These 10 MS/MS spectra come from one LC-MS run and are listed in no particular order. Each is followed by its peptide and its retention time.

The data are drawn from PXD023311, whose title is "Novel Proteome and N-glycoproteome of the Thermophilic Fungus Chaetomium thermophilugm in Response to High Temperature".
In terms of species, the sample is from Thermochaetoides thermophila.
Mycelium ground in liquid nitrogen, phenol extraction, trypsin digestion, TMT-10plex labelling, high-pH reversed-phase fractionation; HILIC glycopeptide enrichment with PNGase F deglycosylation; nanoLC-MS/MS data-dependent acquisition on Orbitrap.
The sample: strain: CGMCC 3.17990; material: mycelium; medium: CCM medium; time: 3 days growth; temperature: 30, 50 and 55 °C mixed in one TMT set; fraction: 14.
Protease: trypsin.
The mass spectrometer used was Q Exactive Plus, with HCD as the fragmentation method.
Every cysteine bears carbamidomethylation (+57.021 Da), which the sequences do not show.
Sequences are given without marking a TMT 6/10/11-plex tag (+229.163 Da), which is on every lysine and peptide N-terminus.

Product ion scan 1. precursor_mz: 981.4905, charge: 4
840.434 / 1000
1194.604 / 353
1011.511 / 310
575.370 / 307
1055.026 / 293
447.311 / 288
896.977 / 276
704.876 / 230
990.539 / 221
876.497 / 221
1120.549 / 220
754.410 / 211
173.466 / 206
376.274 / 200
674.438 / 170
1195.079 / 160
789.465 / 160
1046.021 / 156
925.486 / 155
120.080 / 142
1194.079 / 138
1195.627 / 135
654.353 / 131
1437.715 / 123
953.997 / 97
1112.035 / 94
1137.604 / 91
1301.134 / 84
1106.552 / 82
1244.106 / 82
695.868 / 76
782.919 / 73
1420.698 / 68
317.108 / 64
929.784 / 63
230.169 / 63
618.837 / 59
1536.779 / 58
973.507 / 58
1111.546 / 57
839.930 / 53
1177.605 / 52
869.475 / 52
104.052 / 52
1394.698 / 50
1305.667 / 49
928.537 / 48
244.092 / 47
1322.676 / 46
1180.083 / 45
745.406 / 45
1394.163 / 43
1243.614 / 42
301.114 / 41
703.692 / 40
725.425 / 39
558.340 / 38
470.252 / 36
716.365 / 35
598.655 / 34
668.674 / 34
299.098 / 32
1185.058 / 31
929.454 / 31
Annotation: 840.434 b16++, 1011.511 b20++, 575.370 y3, 1055.026 b21++, 447.311 y2, 896.977 b17++, 704.876 b13++, 990.539 y7, 876.497 y6, 1120.549 b22++, 754.410 b14++, 376.274 y1, 674.438 y4, 789.465 y5, 1046.021 b21-H2O++, 925.486 b18++, 120.080 imm(F), 1194.079 b23++, 654.353 b12++, 1437.715 y11, 953.997 b19++, 1112.035 b22-NH3++, 1137.604 y8, 1301.134 b25++, 1244.106 b24++ isotope, 695.868 b13-H2O++, 782.919 b15++, 1420.698 y11-NH3, 317.108 int NSD, 230.169 intact tag, 618.837 b11++, 1536.779 y12, 973.507 y7-NH3, 1111.546 b22-H2O++, 1177.605 y9-NH3, 104.052 imm(M), 1305.667 y10-NH3, 244.092 int DQ, 1322.676 y10, 745.406 b14-H2O++, 1243.614 b24++, 301.114 int DQG, 725.425 b5, 558.340 y3-NH3, 299.098 int NSD-H2O
Plausible peptides:
1. GGPQRPGQTGAATVGDIGGDSMFVDQGFNSDVQAK (prob. 99%)
RT: 24.8 min

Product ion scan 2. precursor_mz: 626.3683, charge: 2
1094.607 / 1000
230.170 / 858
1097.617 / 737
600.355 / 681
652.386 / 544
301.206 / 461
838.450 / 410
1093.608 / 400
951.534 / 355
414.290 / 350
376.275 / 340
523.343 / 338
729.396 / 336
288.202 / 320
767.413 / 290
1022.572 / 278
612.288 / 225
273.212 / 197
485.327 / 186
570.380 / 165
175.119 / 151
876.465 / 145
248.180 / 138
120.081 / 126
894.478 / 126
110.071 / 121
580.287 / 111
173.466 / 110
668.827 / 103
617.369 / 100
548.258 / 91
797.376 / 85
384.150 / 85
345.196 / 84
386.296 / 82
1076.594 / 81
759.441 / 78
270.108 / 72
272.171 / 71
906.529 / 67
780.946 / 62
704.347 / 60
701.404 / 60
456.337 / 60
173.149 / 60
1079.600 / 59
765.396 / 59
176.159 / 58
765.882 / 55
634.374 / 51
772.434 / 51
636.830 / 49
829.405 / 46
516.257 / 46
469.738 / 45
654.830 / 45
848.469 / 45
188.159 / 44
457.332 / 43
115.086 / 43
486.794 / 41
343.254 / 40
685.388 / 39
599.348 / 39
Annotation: 230.170 intact tag, 600.355 b4, 652.386 y3, 301.206 b1, 838.450 y5, 951.534 y6, 414.290 b2, 376.275 y1, 523.343 y2, 729.396 b5, 767.413 y4, 273.212 a1, 485.327 b3, 876.465 b6, 120.081 imm(F), 617.369 precursor-H2O++, 386.296 a2, 701.404 a5, 634.374 y3-H2O, 848.469 a6, 457.332 a3
Plausible peptides:
1. ALADEFK (prob. 99%)
RT: 21.7 min

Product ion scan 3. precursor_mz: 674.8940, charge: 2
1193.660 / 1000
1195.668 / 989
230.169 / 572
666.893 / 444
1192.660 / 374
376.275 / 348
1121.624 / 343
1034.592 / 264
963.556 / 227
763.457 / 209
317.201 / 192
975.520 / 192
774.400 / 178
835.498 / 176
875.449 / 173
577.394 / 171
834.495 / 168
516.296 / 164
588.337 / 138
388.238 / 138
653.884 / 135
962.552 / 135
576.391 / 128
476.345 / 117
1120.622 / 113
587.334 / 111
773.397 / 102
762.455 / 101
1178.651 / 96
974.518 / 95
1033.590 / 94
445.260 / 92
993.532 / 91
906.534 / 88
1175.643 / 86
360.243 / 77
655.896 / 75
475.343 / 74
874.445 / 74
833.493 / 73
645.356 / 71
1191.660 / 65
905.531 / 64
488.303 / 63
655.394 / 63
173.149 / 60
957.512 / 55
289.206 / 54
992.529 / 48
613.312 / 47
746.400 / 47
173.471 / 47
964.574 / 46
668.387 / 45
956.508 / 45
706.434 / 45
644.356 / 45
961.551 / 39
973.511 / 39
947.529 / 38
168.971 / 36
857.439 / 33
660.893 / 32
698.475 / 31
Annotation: 230.169 intact tag, 376.275 y1, 317.201 b1, 516.296 b4, 388.238 b2, 576.391 y3, 587.334 b5, 773.397 b7, 762.455 y5, 445.260 b3, 360.243 a2, 475.343 y2, 874.445 b8, 833.493 y6, 488.303 a4, 289.206 a1, 644.356 b6, 961.551 y8, 973.511 b9
Plausible peptides:
1. SAGAAGETVK (prob. 99%)
RT: 10.4 min

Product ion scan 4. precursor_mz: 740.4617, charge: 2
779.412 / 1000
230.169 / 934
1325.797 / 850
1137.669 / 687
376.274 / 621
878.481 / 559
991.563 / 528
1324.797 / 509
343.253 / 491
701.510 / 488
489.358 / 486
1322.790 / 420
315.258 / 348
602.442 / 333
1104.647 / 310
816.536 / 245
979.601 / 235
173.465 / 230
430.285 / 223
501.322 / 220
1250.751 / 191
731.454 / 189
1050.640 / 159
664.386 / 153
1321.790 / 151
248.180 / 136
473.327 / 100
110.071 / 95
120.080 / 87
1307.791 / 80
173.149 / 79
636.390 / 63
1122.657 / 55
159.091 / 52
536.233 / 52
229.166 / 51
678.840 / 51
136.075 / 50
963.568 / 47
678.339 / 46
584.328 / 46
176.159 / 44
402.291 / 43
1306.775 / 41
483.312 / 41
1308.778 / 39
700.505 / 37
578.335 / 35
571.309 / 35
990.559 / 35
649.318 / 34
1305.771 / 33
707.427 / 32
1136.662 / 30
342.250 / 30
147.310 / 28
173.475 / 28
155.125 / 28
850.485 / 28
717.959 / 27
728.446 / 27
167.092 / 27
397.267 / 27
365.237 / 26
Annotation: 779.412 b5, 230.169 intact tag, 1137.669 y8, 376.274 y1, 878.481 b6, 991.563 b7, 343.253 b1, 701.510 y4, 489.358 y2, 315.258 a1, 602.442 y3, 1104.647 b8, 816.536 y5, 979.601 y6, 430.285 b2, 501.322 b3, 731.454 precursor-H2O++, 1050.640 y7, 664.386 b4, 473.327 a3, 636.390 a4, 136.075 imm(Y), 963.568 a7, 402.291 a2, 483.312 b3-H2O, 850.485 a6
Plausible peptides:
1. ISAYDVILK (prob. 99%)
RT: 28.8 min

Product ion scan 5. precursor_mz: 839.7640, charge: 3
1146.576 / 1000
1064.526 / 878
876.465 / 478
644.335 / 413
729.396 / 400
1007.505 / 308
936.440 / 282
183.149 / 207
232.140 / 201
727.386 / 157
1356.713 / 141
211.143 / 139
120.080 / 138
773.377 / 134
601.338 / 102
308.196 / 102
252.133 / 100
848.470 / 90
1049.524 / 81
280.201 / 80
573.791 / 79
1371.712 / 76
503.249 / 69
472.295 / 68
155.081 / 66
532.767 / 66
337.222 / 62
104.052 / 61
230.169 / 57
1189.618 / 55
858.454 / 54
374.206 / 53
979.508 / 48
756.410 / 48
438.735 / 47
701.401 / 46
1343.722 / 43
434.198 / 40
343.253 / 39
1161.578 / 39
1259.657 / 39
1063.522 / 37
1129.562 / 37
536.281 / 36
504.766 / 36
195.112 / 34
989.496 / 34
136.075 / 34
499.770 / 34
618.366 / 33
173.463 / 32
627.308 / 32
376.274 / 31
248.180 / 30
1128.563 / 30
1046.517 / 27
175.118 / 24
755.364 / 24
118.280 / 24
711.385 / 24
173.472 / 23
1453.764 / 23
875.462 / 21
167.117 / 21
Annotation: 1146.576 y10, 1064.526 b7, 876.465 b5, 644.335 y6, 729.396 b4, 1007.505 b6, 936.440 y8, 183.149 int PI-CO, 232.140 y2, 727.386 y13++, 1356.713 y12, 211.143 int PI, 120.080 imm(F), 773.377 y7, 601.338 b3, 308.196 int PPI, 252.133 int GPP, 848.470 a5, 1049.524 y9, 573.791 y10++, 1371.712 b10, 503.249 int PLYE, 472.295 b2, 155.081 int GP, 104.052 imm(M), 230.169 intact tag, 858.454 b5-H2O, 374.206 int PLY, 979.508 a6, 701.401 a4, 1343.722 a10, 434.198 y4, 343.253 b1, 1161.578 b8, 1259.657 y11, 1129.562 y10-H2O isotope, 195.112 int PP, 989.496 b6-H2O, 136.075 imm(Y), 627.308 y6-NH3, 1128.563 y10-H2O, 1046.517 b7-H2O, 175.118 y1, 755.364 y7-H2O, 711.385 b4-H2O, 1453.764 y13, 167.117 int PP-CO
Plausible peptides:
1. IEEQFMGPPIPLYEPISDGR (prob. 99%)
RT: 33.2 min

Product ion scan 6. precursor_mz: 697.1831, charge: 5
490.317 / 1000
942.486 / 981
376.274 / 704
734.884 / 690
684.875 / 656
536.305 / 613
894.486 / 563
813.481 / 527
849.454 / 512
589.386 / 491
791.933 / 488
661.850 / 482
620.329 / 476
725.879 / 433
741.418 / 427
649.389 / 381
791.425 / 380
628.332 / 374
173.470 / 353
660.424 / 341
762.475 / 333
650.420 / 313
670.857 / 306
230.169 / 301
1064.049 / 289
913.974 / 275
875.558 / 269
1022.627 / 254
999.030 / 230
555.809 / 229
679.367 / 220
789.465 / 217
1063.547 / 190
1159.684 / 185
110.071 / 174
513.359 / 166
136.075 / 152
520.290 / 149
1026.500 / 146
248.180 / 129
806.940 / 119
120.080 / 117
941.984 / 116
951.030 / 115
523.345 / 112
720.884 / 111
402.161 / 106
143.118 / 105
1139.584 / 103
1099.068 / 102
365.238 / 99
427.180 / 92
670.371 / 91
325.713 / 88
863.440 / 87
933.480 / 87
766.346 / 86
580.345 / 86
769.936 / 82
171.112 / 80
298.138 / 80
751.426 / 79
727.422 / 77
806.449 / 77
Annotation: 376.274 y1, 734.884 b11++, 536.305 y2, 894.486 y13++, 813.481 b5, 791.933 b12++ isotope, 661.850 b10-H2O++, 620.329 b9++, 725.879 b11-H2O++, 649.389 y3, 791.425 b12++, 762.475 y4, 650.420 b4, 670.857 b10++, 230.169 intact tag, 875.558 y5, 1022.627 y6, 555.809 b8++, 1159.684 y7, 110.071 imm(H), 513.359 b3, 136.075 imm(Y), 520.290 b7++, 806.940 y11-NH3++, 120.080 imm(F), 951.030 y14++, 402.161 int SAQD, 427.180 int PEAE, 325.713 b4++, 580.345 y7++, 298.138 int PEA, 751.426 y10++, 806.449 y11-H2O++
Plausible peptides:
1. VLAHYPEAETQLISAQDVQHFLLLCK (prob. 99%)
RT: 32.9 min

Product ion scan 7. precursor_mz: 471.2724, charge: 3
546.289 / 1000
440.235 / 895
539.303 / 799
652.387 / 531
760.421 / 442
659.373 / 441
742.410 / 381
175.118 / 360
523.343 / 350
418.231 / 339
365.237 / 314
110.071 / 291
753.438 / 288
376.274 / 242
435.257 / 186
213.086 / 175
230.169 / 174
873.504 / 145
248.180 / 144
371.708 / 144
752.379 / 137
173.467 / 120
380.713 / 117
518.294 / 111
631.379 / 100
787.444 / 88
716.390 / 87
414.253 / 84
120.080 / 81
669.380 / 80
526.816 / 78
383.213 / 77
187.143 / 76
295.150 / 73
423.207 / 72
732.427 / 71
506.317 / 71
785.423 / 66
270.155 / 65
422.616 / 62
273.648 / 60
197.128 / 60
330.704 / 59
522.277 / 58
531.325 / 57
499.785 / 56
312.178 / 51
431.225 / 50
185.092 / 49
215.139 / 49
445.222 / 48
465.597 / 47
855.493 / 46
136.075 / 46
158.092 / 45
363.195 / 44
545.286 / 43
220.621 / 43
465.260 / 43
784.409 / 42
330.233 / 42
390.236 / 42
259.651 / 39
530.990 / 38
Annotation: 546.289 b3, 440.235 y4, 539.303 y5, 652.387 y6, 760.421 b5, 659.373 b4, 742.410 b5-H2O, 175.118 y1, 418.231 b2, 110.071 imm(H), 753.438 y7, 230.169 intact tag, 873.504 b6, 518.294 a3, 631.379 a4, 383.213 y3, 187.143 int LT-CO, 295.150 y2-NH3, 423.207 y4-NH3, 732.427 a5, 270.155 y5++, 197.128 int LT-H2O, 522.277 y5-NH3, 312.178 y2, 215.139 int LT, 465.597 precursor-NH3+++, 855.493 b6-H2O, 158.092 y1-NH3, 220.621 y4++, 390.236 a2
Plausible peptides:
1. GMQLTLVGAHR (prob. 99%)
RT: 18.6 min

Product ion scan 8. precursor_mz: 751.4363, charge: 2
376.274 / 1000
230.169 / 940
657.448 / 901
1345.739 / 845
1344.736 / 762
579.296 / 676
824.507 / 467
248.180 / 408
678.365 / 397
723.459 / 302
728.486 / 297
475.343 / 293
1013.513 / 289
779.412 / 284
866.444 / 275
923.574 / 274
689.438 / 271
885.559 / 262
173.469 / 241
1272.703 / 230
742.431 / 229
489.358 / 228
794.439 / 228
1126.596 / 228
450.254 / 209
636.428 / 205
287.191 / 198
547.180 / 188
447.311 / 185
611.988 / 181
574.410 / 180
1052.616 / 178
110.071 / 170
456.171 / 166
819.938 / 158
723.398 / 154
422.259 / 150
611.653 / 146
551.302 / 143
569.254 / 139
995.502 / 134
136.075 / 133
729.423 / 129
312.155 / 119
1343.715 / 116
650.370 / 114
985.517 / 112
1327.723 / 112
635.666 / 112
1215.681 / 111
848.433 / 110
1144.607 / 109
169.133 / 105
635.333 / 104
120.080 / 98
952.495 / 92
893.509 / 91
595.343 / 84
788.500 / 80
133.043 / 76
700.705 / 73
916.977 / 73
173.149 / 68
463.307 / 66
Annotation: 376.274 y1, 230.169 intact tag, 579.296 b3, 824.507 y5, 678.365 b4, 723.459 y4, 1013.513 b7, 779.412 b5, 866.444 b6, 923.574 y6, 742.431 precursor-H2O++, 489.358 y2, 1126.596 b8, 450.254 b2, 636.428 y3, 287.191 b1, 1052.616 y7, 422.259 a2, 551.302 a3, 995.502 b7-H2O, 136.075 imm(Y), 650.370 a4, 985.517 a7, 1215.681 y8, 848.433 b6-H2O, 120.080 imm(F)
Plausible peptides:
1. GYEVTSFLK (prob. 99%)
RT: 27.5 min

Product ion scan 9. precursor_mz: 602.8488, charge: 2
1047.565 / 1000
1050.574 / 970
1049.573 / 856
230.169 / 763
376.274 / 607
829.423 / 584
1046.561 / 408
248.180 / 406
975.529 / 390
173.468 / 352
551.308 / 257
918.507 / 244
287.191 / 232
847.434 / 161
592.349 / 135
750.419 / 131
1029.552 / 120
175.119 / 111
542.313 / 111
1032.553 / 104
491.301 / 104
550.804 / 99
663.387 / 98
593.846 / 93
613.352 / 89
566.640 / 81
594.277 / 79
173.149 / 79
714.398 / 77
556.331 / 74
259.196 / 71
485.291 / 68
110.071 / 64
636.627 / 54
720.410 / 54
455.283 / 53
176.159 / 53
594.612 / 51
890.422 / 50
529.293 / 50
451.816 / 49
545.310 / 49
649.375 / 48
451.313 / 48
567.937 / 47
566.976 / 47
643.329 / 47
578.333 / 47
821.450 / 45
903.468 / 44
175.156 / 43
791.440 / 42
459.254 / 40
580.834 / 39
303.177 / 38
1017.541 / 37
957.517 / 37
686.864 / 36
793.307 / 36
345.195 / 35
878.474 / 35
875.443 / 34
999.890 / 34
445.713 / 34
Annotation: 230.169 intact tag, 376.274 y1, 829.423 b7, 918.507 y7, 287.191 b1, 592.349 y3, 750.419 y5, 542.313 b4, 491.301 y2, 663.387 y4, 593.846 precursor-H2O++, 613.352 b5, 714.398 b6, 259.196 a1, 455.283 b3, 821.450 y6
Plausible peptides:
1. GPASATDK (prob. 99%)
RT: 9.2 min

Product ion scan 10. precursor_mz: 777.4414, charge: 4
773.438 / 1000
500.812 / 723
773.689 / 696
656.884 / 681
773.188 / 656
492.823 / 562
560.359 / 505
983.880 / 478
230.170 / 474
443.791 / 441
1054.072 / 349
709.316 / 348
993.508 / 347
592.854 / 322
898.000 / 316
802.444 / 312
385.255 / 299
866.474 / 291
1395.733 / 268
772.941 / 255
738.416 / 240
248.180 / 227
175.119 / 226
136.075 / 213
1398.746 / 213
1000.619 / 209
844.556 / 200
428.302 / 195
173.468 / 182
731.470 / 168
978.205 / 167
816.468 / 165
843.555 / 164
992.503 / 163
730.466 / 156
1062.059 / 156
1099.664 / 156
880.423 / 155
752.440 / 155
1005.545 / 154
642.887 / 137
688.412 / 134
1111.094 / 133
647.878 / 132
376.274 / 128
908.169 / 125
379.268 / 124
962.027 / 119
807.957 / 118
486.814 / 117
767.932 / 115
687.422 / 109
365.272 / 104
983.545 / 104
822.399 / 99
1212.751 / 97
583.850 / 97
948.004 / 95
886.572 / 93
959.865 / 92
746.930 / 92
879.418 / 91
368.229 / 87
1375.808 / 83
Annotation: 773.438 precursor-NH3++++ isotope, 500.812 b5++, 773.689 precursor-NH3++++ 2nd isotope, 656.884 b8++, 773.188 precursor-NH3++++, 492.823 y6++, 230.170 intact tag, 443.791 b4++, 1054.072 y15++, 592.854 b7++, 898.000 y12++, 802.444 b10++, 385.255 y3, 866.474 b11++, 772.941 precursor-H2O++++, 738.416 b9++, 175.119 y1, 136.075 imm(Y), 1000.619 b5, 428.302 y5++, 816.468 y11++, 1062.059 b14++, 1099.664 y7, 752.440 y10++, 1005.545 y14++, 688.412 y9++, 1111.094 y16++, 647.878 b8-H2O++, 908.169 b17+++, 379.268 b3++, 962.027 y13++, 807.957 y11-NH3++, 1212.751 y8, 583.850 b7-H2O++, 948.004 b12++, 886.572 b4, 368.229 y3-NH3, 1375.808 y9
Plausible peptides:
1. AKVENPSQYQQYLDELKPLR (prob. 99%)
Likely co-fragmented peptide: GCFDIGLPSK, 2+, precursor 776.43. Ions: 376.274 y1, 560.359 y3, 709.316 b4, 730.466 y5, 822.399 b5, 879.418 b6, 992.503 b7
RT: 25.8 min